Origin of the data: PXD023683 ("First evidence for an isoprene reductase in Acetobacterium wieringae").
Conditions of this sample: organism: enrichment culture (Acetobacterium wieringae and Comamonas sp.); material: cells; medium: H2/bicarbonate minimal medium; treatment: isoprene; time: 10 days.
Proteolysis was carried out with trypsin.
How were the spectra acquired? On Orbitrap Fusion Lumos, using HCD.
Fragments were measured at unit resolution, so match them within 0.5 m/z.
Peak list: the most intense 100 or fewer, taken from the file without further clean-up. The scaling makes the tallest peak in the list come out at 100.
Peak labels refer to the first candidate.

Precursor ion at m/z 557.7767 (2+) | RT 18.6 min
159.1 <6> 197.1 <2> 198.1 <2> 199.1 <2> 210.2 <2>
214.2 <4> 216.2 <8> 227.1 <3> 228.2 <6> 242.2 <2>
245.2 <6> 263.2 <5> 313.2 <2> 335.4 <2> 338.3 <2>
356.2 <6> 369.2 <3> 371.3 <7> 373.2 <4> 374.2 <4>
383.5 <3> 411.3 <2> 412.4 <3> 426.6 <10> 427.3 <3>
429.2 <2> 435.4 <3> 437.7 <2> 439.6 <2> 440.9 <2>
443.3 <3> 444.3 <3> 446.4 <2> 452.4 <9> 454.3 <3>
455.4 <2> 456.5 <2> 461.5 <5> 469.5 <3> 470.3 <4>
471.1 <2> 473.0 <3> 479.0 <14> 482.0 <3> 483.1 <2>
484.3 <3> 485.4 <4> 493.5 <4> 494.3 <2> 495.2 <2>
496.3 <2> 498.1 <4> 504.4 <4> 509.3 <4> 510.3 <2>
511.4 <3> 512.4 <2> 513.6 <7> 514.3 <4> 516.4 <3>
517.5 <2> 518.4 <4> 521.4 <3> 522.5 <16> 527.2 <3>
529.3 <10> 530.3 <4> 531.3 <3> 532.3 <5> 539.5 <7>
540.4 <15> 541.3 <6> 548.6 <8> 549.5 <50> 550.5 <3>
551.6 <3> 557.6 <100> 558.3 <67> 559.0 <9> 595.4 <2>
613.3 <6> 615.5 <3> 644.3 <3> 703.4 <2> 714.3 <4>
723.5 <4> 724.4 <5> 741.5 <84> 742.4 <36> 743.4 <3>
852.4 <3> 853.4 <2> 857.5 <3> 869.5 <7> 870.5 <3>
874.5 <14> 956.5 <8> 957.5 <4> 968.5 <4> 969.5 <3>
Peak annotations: 373.2 = y3, 529.3 = y4, 644.3 = y5, 741.5 = y6, 371.3 = y6^2, 869.5 = y7, 956.5 = y8, 479.0 = y8^2, 522.5 = y9^2, 159.1 = b2, 374.2 = b4, 968.5 = b9, 228.2 = b3-H2O, 454.3 = b5-NH3, 548.6 = parent-H2O^2, 530.3 = y4 M+1, 870.5 = y7 M+1, 957.5 = y8 M+1, 969.5 = b9 M+1
Hits:
1. ASSQPDRPEK (high)
Mods: none; Molecular formula: C45H75N15O18; Monoisotopic mass: 1113.5415 Da; Explained intensity: 26%; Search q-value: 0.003; Precursor neutral mass: 1113.539 Da